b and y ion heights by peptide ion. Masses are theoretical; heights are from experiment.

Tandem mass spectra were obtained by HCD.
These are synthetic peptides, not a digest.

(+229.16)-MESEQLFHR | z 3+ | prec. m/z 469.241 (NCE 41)
156.593 : 12 [y(2) 2+],
175.119 : 87 [y(1)],
230.127 : 7 [y(3) 2+],
312.178 : 44 [y(2)],
361.211 : 57 [b(1)],
459.246 : 69 [y(3)],
490.253 : 100 [b(2)],
572.330 : 36 [y(4)],
577.285 : 65 [b(3)],
700.389 : 10 [y(5)],
706.328 : 47 [b(4)],
829.432 : 1 [y(6)],
834.386 : 17 [b(5)]

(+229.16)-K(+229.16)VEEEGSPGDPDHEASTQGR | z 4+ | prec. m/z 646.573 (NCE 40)
175.119 : 13 [y(1)],
232.140 : 5 [y(2)],
294.218 : 6 [b(1) 2+],
343.752 : 4 [b(2) 2+],
360.199 : 5 [y(3)],
408.273 : 17 [b(3) 2+],
443.212 : 31 [y(8) 2+],
461.247 : 8 [y(4)],
472.794 : 16 [b(4) 2+],
500.726 : 7 [y(9) 2+],
537.316 : 23 [b(5) 2+],
548.279 : 30 [y(5)],
549.252 : 22 [y(10) 2+],
565.827 : 34 [b(6) 2+],
587.428 : 7 [b(1)],
609.343 : 56 [b(7) 2+],
612.644 : 3 [b(13) 3+],
619.316 : 84 [y(6)],
655.658 : 4 [b(14) 3+],
657.869 : 2 [b(8) 2+],
683.803 : 4 [y(13) 2+],
686.380 : 12 [b(9) 2+],
686.497 : 4 [b(2)],
743.893 : 100 [b(10) 2+],
748.358 : 74 [y(7)],
815.539 : 4 [b(3)],
849.933 : 17 [b(12) 2+],
885.417 : 24 [y(8)],
944.582 : 4 [b(4)],
1000.444 : 10 [y(9)],
1073.624 : 7 [b(5)],
1097.497 : 11 [y(10)],
1130.646 : 8 [b(6)],
1217.678 : 16 [b(7)],
1366.598 : 2 [y(13)],
1486.779 : 2 [b(10)]

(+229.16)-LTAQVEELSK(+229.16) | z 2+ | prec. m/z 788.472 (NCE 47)
343.254 : 100 [b(1)],
376.276 : 38 [y(1)],
444.302 : 67 [b(2)],
463.308 : 36 [y(2)],
515.339 : 43 [b(3)],
576.392 : 16 [y(3)],
643.398 : 56 [b(4)],
705.434 : 9 [y(4)],
742.466 : 13 [b(5)],
834.477 : 8 [y(5)],
871.509 : 13 [b(6)],
933.545 : 4 [y(6)],
1000.551 : 8 [b(7)],
1113.635 : 1 [b(8)],
1132.641 : 1 [y(8)]

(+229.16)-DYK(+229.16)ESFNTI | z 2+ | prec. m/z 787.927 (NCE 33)
233.150 : 8 [y(2)],
345.197 : 30 [b(1)],
347.193 : 2 [y(3)],
497.784 : 33 [b(4) 2+],
508.260 : 5 [b(2)],
541.300 : 25 [b(5) 2+],
614.834 : 32 [b(6) 2+],
671.856 : 100 [b(7) 2+],
722.380 : 68 [b(8) 2+],
865.518 : 2 [b(3)],
994.561 : 4 [b(4)],
1067.593 : 3 [y(7)],
1081.593 : 3 [b(5)],
1228.661 : 3 [b(6)],
1230.657 : 9 [y(8)],
1342.704 : 3 [b(7)]

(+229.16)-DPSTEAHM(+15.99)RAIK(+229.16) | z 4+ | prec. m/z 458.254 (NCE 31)
334.202 : 22 [y(6) 3+],
345.197 : 100 [b(1)],
357.881 : 31 [y(7) 3+],
358.753 : 9 [y(4) 2+],
376.276 : 40 [y(1)],
400.896 : 10 [y(8) 3+],
432.270 : 27 [y(5) 2+],
434.578 : 13 [y(9) 3+],
489.360 : 5 [y(2)],
495.940 : 19 [y(11) 3+],
500.800 : 66 [y(6) 2+],
529.282 : 60 [b(3)],
536.318 : 71 [y(7) 2+],
600.840 : 61 [y(8) 2+],
630.330 : 51 [b(4)],
651.364 : 38 [y(9) 2+],
694.880 : 9 [y(10) 2+],
759.372 : 49 [b(5)],
830.409 : 20 [b(6)]

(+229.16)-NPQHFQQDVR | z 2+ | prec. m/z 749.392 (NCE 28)
175.119 : 19 [y(1)],
274.187 : 100 [y(2)],
344.213 : 53 [b(1)],
389.214 : 2 [y(3)],
427.230 : 1 [b(5) 2+],
441.266 : 3 [b(2)],
465.233 : 2 [y(7) 2+],
491.259 : 3 [b(6) 2+],
517.273 : 2 [y(4)],
555.288 : 2 [b(7) 2+],
569.324 : 13 [b(3)],
577.789 : 6 [y(9) 2+],
612.802 : 9 [b(8) 2+],
645.331 : 4 [y(5)],
662.336 : 4 [b(9) 2+],
706.383 : 12 [b(4)],
792.400 : 8 [y(6)],
853.452 : 7 [b(5)],
929.459 : 11 [y(7)],
981.510 : 5 [b(6)],
1057.517 : 2 [y(8)],
1109.569 : 2 [b(7)],
1154.570 : 45 [y(9)],
1224.596 : 41 [b(8)],
1323.664 : 5 [b(9)]

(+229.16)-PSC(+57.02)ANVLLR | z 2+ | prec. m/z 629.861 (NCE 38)
175.119 : 100 [y(1)],
288.203 : 10 [y(2)],
401.287 : 7 [y(3)],
414.255 : 4 [b(2)],
500.355 : 3 [y(4)],
574.286 : 10 [b(3)],
645.323 : 12 [b(4)],
685.436 : 6 [y(6)],
759.366 : 52 [b(5)],
845.466 : 7 [y(7)],
858.434 : 51 [b(6)],
932.498 : 12 [y(8)],
971.518 : 30 [b(7)],
1084.602 : 18 [b(8)]

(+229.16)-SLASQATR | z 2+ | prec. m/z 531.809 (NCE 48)
175.119 : 100 [y(1)],
276.167 : 15 [y(2)],
317.202 : 51 [b(1)],
430.286 : 49 [b(2)],
475.262 : 8 [y(4)],
501.323 : 70 [b(3)],
562.294 : 15 [y(5)],
588.355 : 48 [b(4)],
633.331 : 19 [y(6)],
716.414 : 34 [b(5)],
746.416 : 12 [y(7)],
787.451 : 8 [b(6)]